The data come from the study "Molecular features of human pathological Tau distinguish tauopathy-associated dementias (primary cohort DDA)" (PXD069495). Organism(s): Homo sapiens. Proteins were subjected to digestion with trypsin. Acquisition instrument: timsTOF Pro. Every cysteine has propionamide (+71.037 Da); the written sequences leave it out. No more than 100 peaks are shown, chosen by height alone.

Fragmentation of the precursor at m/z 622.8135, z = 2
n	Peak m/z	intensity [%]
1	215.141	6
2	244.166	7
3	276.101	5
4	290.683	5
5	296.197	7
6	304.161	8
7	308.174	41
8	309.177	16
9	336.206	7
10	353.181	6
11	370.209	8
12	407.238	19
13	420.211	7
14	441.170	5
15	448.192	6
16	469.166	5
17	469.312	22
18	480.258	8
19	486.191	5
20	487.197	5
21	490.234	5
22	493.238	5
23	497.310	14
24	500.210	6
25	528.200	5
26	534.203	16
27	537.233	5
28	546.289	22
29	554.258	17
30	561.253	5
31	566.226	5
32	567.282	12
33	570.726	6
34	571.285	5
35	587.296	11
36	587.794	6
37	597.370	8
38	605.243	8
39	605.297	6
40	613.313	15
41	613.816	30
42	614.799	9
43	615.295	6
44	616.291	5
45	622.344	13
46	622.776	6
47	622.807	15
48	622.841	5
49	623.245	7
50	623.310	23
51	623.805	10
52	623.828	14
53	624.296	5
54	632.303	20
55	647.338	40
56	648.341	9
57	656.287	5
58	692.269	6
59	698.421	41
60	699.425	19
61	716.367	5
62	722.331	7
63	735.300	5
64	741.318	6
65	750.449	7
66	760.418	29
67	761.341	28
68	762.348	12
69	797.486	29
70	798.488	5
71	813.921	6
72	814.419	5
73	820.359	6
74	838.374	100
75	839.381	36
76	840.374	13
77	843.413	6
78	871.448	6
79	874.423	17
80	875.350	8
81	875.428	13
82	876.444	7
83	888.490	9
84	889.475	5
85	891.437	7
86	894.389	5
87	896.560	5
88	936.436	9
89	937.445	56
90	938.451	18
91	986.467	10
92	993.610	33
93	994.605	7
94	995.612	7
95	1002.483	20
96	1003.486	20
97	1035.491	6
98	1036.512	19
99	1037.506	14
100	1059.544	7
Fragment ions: 296.20 (internal VVP); 308.17 (b3); 309.18 (b3 M+1); 336.21 (internal HVV); 407.24 (b4); 420.21 (y4); 534.20 (internal PCFD); 567.28 (y5); 587.30 (y10 2+); 587.79 (y10 2+ M+1); 605.24 (internal PCFDA); 622.81 (prec 2+); 623.31 (prec 2+ M+1); 692.27 (internal PCFDAS); 741.32 (y6); 820.36 (y7-H2O); 838.37 (y7); 839.38 (y7 M+1); 937.45 (y8); 938.45 (y8 M+1); 1036.51 (y9)
Hits: {"AHVVPCFDASK": 0.99}
Elemental formula: C55H85N15O16S; Precursor error: +8.4 ppm; Backbone bonds with an ion: 7 of 10; Protein match: Filamin-A (FLNA, P21333); Position in protein: 1152-1162; Organism: Homo sapiens; Precursor neutral mass: 1243.612 Da; Residues whose order the peaks leave open: D8-K11
Likely interfering peptide: ELNNTCEPVVTQPKPK [z=3] - 244.17 (y2); 469.31 (y4); 597.37 (y5); 698.42 (y6); 797.49 (y7); 896.56 (y8); 993.61 (y9)